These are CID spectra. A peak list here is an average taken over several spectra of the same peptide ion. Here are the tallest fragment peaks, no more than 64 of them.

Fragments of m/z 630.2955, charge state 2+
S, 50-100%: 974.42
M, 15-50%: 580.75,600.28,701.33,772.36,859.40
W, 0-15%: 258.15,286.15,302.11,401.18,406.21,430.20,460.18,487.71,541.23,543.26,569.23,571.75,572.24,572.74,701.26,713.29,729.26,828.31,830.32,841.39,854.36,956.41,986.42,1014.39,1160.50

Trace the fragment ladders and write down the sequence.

The precursor ion at m/z 630.2955 carries charge 2+, so its neutral mass is 1258.576 Da.

Starting from water plus a proton (19.018), the y series reads from the C-terminus:
y 406.21: +387.19 = a gap that this step does not resolve
y 543.26: +137.05 = H
y 600.28: +57.02 = G
y 701.33: +101.05 = T
y 772.36: +71.03 = A
y 859.40: +87.04 = S
y 974.42: +115.02 = D
y 1160.50: +186.08 = W
What remains between the final y ion and the whole peptide (MH+)? 99.08 = V

b ladder as read from the N-terminus, with a proton (1.007) as the base:
b2 286.15: +285.14 = a mass that would fit E + R, or V + W
b3 401.18: +115.03 = D
b 854.36: +453.18 = a gap that this step does not resolve
b 1014.39: +160.03 = a mass that would fit C + G
Delta mass, final b ion to full peptide (MH+ minus water): 227.18 = a mass that would fit K + V

Combined: VWDSATGH[gap 160.03][gap 227.18]. These steps give only the mass of each gap.

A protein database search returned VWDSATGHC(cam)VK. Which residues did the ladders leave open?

C(cam) accounts for the 160.03 gap (calc. 160.031).
VK accounts for the 227.18 gap (calc. 227.163).
Total: 1258.576 Da calculated, 1258.576 Da from the precursor.

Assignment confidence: near certain
Ions assigned:
406.21 → y3
543.26 → y4
600.28 → y5
701.33 → y6
772.36 → y7
859.40 → y8
430.20 → y8++
974.42 → y9
487.71 → y9++
1160.50 → y10
580.75 → y10++
286.15 → b2
401.18 → b3
854.36 → b8
1014.39 → b9
841.39 → y8-H2O
956.41 → y9-H2O
571.75 → y10-H2O++
572.24 → y10-NH3++
541.23 → b5-H2O
258.15 → a2
302.11 → int WD
460.18 → int WDSA
572.74 → y10-NH3++ M+1